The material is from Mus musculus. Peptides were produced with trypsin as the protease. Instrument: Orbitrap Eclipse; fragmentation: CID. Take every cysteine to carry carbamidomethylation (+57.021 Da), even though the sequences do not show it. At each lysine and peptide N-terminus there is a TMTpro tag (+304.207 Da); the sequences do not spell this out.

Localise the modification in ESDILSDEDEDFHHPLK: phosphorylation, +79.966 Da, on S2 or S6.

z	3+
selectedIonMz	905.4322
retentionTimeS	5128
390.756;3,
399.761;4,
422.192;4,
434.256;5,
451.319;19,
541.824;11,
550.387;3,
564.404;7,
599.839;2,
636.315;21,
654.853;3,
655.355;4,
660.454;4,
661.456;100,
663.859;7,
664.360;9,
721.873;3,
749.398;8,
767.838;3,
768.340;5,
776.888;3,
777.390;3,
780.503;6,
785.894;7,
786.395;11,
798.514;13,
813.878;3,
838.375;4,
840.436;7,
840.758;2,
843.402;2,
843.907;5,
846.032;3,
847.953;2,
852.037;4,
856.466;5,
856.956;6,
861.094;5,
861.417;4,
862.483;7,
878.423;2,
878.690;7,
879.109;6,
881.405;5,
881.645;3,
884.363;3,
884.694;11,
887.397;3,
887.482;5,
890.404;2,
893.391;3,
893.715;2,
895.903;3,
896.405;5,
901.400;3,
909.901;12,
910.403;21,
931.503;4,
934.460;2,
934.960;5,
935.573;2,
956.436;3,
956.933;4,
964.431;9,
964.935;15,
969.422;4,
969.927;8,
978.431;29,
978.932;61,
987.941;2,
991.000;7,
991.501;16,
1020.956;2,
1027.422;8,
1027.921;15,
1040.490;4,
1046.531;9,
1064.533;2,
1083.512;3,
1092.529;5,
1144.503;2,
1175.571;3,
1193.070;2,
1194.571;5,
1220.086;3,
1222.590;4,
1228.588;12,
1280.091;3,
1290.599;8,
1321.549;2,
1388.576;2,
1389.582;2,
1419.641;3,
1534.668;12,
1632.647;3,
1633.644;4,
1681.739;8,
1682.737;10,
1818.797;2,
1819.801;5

The evidence from b3 at 636.315, b4 at 749.398 and b5 at 862.483 fits S6 and not S2. The modification is located at S6, i.e. ESDILS[Phospho]DEDEDFHHPLK.

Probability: 0.99
Peak annotations: 399.761 y4++, 422.192 internal-FHH, 434.256 b1, 451.319 y1, 541.824 y6++, 564.404 y2, 636.315 b3, 654.853 y8-H2O++, 655.355 y8-H2O++ iso1, 661.456 y3, 663.859 y8++, 664.360 y8++ iso1, 749.398 b4, 776.888 y10-H2O++, 777.390 y10-H2O++ iso1, 780.503 y4-H2O, 785.894 y10++, 786.395 y10++ iso1, 798.514 y4, 843.402 y11++, 862.483 b5, 909.901 b13-H3PO4++, 910.403 b13-H3PO4++ iso1, 931.503 b6-H3PO4, 934.460 y13-H3PO4++, 935.573 y5, 978.431 b14-H3PO4++, 978.932 b14-H3PO4++ iso1, 991.000 y14-H3PO4++, 991.501 y14-H3PO4++ iso1, 1027.422 b14++, 1027.921 b14++ iso1, 1046.531 b7-H3PO4, 1144.503 b7, 1175.571 b8-H3PO4, 1290.599 b9-H3PO4, 1388.576 b9, 1389.582 b9 iso1, 1419.641 b10-H3PO4, 1534.668 b11-H3PO4, 1632.647 b11, 1633.644 b11 iso1, 1681.739 b12-H3PO4, 1682.737 b12-H3PO4 iso1, 1818.797 b13-H3PO4